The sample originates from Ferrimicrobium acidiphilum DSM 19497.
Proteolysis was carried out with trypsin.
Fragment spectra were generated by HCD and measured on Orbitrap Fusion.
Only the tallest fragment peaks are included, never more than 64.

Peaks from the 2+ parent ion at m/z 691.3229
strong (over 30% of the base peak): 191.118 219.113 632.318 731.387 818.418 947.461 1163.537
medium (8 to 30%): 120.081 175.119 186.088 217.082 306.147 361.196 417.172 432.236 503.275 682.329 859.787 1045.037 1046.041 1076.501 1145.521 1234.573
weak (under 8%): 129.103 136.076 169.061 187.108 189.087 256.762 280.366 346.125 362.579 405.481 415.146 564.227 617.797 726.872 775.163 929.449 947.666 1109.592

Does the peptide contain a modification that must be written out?
No, there is none to report.

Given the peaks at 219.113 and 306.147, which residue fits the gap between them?
The spacing of 87.034 matches serine (S), whose residue mass is 87.032.

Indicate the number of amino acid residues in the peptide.
12 residues in total.

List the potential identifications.
FASEESVEAAWR
ID confidence: 0.99
Next best: none found

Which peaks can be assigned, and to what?
120.081 F immonium
175.119 y1
187.108 internal SV
189.087 internal SE-CO
191.118 a2
217.082 internal SE
219.113 b2
306.147 b3
346.125 internal SEE
361.196 y2
417.172 b4-H2O
432.236 y3
503.275 y4
564.227 b5
617.797 y11++
632.318 y5
731.387 y6
818.418 y7
929.449 y8-H2O
947.461 y8
1076.501 y9
1145.521 y10-H2O
1163.537 y10
1234.573 y11

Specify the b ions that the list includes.
b2, b3 and b5.

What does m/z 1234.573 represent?
The ion at m/z 1234.573 is y11, corresponding to the last 11 residues (ASEESVEAAWR), charge 1+.

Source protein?
Glucose-6-phosphate 1-dehydrogenase (zwf1, A0A0D8FXE6), residues 409 to 420.